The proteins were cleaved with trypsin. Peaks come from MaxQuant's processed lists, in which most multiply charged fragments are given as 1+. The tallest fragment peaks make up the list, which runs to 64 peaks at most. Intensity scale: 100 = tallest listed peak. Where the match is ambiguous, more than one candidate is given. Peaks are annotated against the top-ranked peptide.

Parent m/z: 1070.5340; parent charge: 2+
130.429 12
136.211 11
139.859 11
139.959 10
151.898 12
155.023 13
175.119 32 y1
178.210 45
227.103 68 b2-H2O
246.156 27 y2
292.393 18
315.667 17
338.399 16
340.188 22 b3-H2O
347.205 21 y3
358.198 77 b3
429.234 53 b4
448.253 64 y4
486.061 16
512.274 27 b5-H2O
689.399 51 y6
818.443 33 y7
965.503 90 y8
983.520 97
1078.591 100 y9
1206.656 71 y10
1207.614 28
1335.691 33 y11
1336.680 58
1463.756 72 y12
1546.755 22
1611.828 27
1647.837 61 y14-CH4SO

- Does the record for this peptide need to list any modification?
  Yes - acetylation on the N-terminus and oxidation on M6.

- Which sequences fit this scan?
  [Acetyl]-TTIATM[Oxidation]QEQLFEQLTTAR, probability 99%

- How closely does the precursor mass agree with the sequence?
  The calculated m/z is 1070.5332, so the error is +0.8 ppm.

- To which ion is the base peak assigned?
  The signal at m/z 1078.591 corresponds to y9, namely the last 9 residues (LFEQLTTAR), charge 1+.

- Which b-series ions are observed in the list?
  b3 and b4.